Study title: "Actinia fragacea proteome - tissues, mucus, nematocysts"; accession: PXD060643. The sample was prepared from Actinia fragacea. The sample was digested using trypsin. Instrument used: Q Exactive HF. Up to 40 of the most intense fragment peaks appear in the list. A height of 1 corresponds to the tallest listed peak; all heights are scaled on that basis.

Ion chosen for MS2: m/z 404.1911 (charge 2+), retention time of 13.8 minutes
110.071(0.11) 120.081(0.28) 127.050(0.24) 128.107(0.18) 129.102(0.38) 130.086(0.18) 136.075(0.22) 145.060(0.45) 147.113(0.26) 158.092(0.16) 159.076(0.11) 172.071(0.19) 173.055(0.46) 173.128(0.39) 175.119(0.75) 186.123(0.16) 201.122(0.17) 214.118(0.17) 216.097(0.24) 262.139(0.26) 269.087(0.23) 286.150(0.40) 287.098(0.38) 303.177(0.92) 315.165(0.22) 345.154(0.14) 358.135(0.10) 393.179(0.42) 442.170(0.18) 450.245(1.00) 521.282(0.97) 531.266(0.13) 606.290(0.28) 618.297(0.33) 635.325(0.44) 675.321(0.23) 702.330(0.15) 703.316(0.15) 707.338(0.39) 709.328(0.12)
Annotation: [(175.119, "y_1"), (303.177, "y_2"), (450.245, "y_3"), (521.282, "y_4"), (635.325, "y_5"), (173.055, "b_2"), (287.098, "b_3"), (358.135, "b_4"), (158.092, "y_1-NH3"), (286.150, "y_2-NH3"), (618.297, "y_5-NH3"), (675.321, "y_6-NH3"), (269.087, "b_3-H2O"), (145.060, "a_2"), (172.071, "int. GN"), (120.081, "immonium F")]
Sequence: DGNAFQR (confidence 99%)
Mods: none | Calculated monoisotopic mass: 806.3671 Da | Explained intensity: 58% | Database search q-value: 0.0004 | Cleavage: one end was not made by the enzyme